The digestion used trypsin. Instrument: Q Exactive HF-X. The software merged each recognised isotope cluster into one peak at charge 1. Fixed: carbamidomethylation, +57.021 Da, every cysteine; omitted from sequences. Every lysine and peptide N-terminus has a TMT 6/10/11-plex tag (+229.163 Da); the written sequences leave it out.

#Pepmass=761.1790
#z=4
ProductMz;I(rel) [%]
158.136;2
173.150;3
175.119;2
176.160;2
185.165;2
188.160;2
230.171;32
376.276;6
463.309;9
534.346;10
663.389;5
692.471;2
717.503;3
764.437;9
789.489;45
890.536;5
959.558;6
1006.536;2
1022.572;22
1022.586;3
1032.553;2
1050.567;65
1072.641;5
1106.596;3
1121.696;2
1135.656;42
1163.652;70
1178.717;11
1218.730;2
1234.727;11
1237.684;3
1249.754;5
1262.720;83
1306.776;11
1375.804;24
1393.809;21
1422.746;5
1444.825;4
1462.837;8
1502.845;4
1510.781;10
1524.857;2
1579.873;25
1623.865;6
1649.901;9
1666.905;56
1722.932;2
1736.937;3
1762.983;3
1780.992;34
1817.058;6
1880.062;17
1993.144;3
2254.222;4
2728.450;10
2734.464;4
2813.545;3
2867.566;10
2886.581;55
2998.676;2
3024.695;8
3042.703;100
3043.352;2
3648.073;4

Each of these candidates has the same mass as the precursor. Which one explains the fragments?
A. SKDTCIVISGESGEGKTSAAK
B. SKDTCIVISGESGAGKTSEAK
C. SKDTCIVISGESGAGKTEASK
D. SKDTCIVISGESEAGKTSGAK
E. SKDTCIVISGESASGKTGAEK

Option C. b and y ions matched to peaks: 13 for A, 17 for B, 19 for C, 12 for D and 12 for E.

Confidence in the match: 0.99
Fragment assignments: 230.171 intact tag, 376.276 y1, 463.309 y2, 534.346 y3, 663.389 y4, 764.437 y5, 789.489 b3, 890.536 b4, 1022.572 a5, 1032.553 b5-H2O, 1050.567 b5, 1121.696 y6, 1135.656 a6, 1163.652 b6, 1178.717 y7, 1234.727 a7, 1249.754 y8, 1262.720 b7, 1306.776 y9, 1375.804 b8, 1393.809 y10, 1444.825 b9-H2O, 1462.837 b9, 1502.845 b10-NH3, 1579.873 y12, 1666.905 y13